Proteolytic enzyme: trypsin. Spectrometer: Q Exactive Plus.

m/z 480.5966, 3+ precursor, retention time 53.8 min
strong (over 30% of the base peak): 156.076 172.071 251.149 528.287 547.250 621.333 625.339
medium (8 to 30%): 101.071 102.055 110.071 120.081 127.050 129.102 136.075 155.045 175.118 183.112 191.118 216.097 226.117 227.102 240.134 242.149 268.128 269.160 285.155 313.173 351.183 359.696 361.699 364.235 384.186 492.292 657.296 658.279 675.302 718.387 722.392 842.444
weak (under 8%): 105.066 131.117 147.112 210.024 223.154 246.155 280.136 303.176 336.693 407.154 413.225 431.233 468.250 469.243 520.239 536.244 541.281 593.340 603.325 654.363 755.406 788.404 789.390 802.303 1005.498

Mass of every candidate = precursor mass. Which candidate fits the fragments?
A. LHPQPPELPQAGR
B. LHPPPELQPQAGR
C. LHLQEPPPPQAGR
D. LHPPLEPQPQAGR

LHLQEPPPPQAGR, labeled C.

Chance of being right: 99%
Annotation:
m/z 528.287: y5
m/z 625.339: y6
m/z 621.333: b5
m/z 251.149: b2
m/z 110.071: immonium H
m/z 313.173: y6++
m/z 718.387: b6
m/z 722.392: y7
m/z 175.118: y1
m/z 359.696: b6++
m/z 492.292: b4
m/z 242.149: internal-LQ
m/z 364.235: b3
m/z 361.699: y7++
m/z 101.071: immonium Q
m/z 226.117: internal-PQ
m/z 227.102: internal-EP
m/z 351.183: b6-NH3++
m/z 102.055: immonium E
m/z 431.233: y4
m/z 303.176: y3
m/z 413.225: y4-H2O
m/z 603.325: b5-H2O
m/z 593.340: a5
m/z 223.154: a2